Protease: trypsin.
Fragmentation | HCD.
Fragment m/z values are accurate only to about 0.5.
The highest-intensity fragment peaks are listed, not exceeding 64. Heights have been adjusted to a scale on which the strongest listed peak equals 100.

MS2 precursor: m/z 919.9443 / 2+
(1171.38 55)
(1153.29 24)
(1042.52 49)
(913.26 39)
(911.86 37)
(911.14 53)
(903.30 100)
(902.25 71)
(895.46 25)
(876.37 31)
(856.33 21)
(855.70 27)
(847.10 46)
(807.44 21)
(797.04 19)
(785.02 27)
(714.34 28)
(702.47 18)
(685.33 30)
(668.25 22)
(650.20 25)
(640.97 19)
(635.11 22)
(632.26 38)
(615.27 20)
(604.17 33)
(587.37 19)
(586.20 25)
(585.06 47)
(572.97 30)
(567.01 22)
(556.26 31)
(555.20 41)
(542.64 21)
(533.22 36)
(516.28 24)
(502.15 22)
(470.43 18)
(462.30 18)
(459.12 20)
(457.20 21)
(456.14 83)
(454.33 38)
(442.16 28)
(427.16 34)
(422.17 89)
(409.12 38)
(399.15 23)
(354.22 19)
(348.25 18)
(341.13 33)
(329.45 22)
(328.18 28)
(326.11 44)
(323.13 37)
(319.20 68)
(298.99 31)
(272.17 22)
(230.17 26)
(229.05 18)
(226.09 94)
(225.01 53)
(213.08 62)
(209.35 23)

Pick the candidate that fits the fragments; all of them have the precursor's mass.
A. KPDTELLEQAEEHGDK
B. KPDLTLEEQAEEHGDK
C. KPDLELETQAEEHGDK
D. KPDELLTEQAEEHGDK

B; KPDLTLEEQAEEHGDK.

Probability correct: 0.99
Peak labels:
* 226.09 = b2
* 456.14 = y4
* 319.20 = y3
* 1171.38 = y10
* 911.14 = prec-H2O 2+
* 1042.52 = y9
* 585.06 = y5
* 555.20 = b5
* 913.26 = y8
* 454.33 = b4
* 323.13 = b3-H2O
* 341.13 = b3
* 714.34 = y6
* 650.20 = b6-H2O
* 668.25 = b6
* 457.20 = y4 isotope
* 807.44 = y14 2+